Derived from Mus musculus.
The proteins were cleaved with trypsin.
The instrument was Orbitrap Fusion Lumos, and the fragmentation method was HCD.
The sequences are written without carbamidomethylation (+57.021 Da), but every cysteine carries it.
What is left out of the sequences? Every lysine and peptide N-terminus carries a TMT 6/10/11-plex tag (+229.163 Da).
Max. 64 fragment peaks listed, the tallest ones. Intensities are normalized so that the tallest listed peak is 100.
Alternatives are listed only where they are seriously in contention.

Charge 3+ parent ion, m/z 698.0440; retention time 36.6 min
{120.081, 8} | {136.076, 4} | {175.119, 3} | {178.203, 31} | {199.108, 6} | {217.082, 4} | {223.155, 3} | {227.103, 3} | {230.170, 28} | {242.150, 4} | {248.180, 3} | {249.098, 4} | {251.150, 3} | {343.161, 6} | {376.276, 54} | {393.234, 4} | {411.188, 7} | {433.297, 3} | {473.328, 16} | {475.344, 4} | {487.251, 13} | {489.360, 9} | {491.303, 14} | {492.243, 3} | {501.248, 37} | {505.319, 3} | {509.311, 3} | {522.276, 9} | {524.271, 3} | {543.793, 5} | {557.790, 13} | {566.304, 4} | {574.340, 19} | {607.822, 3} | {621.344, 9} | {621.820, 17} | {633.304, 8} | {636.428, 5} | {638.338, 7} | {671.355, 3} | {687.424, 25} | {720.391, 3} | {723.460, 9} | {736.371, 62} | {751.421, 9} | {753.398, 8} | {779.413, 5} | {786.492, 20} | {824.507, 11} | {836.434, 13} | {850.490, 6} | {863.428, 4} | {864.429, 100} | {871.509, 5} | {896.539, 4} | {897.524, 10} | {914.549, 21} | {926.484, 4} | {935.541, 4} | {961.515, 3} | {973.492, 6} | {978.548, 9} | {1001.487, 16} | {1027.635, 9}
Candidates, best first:
1) YEVDQHIQVLM(+15.99)DK [99%]
PTMs: oxidation on M11
Formula: C87[13C]8H152N20[15N]2O28S
Theoretical neutral mass: 2091.1076 Da
Bonds covered: 12 of 12
Measured neutral mass: 2091.110 Da
Stretches of unproven order: none
Fragment ions:
{120.081, 8} "unknown" | {136.076, 4} "immonium Y" | {175.119, 3} "unknown" | {178.203, 31} "unknown" | {199.108, 6} "unknown" | {217.082, 4} "unknown" | {223.155, 3} "internal-HI-CO" | {227.103, 3} "unknown" | {230.170, 28} "intact tag" | {242.150, 4} "internal-IQ" | {248.180, 3} "unknown" | {249.098, 4} "unknown" | {251.150, 3} "internal-HI" | {343.161, 6} "internal-VDQ" | {376.276, 54} "y1" | {393.234, 4} "b1" | {411.188, 7} "unknown" | {433.297, 3} "unknown" | {473.328, 16} "unknown" | {475.344, 4} "unknown" | {487.251, 13} "unknown" | {489.360, 9} "unknown" | {491.303, 14} "y2" | {492.243, 3} "b6-H2O²⁺" | {501.248, 37} "b6²⁺" | {505.319, 3} "unknown" | {509.311, 3} "unknown" | {522.276, 9} "b2" | {524.271, 3} "unknown" | {543.793, 5} "unknown" | {557.790, 13} "b7²⁺" | {566.304, 4} "unknown" | {574.340, 19} "y3-CH4SO" | {607.822, 3} "unknown" | {621.344, 9} "b3" | {621.820, 17} "b8²⁺" | {633.304, 8} "unknown" | {636.428, 5} "unknown" | {638.338, 7} "y3" | {671.355, 3} "b9²⁺" | {687.424, 25} "y4-CH4SO" | {720.391, 3} "unknown" | {723.460, 9} "unknown" | {736.371, 62} "b4" | {751.421, 9} "y4" | {753.398, 8} "unknown" | {779.413, 5} "unknown" | {786.492, 20} "y5-CH4SO" | {824.507, 11} "unknown" | {836.434, 13} "a5" | {850.490, 6} "y5" | {863.428, 4} "unknown" | {864.429, 100} "b5" | {871.509, 5} "unknown" | {896.539, 4} "unknown" | {897.524, 10} "unknown" | {914.549, 21} "y6-CH4SO" | {926.484, 4} "unknown" | {935.541, 4} "unknown" | {961.515, 3} "y6-NH3" | {973.492, 6} "a6" | {978.548, 9} "y6" | {1001.487, 16} "b6" | {1027.635, 9} "y7-CH4SO"